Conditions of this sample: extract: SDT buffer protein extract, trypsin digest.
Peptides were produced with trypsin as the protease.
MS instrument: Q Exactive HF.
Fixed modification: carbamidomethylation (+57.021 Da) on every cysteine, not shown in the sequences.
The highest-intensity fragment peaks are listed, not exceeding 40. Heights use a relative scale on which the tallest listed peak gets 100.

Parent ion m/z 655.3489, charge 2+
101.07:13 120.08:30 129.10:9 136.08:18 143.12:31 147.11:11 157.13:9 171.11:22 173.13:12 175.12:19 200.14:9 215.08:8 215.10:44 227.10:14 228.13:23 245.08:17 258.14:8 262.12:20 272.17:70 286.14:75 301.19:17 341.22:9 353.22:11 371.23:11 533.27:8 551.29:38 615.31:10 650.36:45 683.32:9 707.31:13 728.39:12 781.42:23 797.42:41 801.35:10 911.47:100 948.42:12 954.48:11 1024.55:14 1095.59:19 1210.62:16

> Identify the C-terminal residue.
Arginine (R)

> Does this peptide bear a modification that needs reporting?
No modification to report.

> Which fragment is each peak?
| m/z | ion |
|---|---|
| 101.07 | imm Q |
| 120.08 | imm F |
| 175.12 | y1 |
| 200.14 | int(IN-CO) |
| 215.10 | b2 |
| 228.13 | int(IN) |
| 258.14 | a3 |
| 262.12 | int(NF) |
| 286.14 | b3 |
| 551.29 | y4 |
| 650.36 | y5 |
| 797.42 | y6 |
| 911.47 | y7 |
| 1024.55 | y8 |
| 1095.59 | y9 |
| 1210.62 | y10 |

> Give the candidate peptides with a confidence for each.
1. VDAINFVTQFR (confidence 99%)

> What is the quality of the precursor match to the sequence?
The computed m/z is 655.3486; the error is therefore +0.5 ppm.

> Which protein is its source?
Anoctamin (LOC116301915, A0A6P8IJN5, Actinia tenebrosa), residues 790 to 800.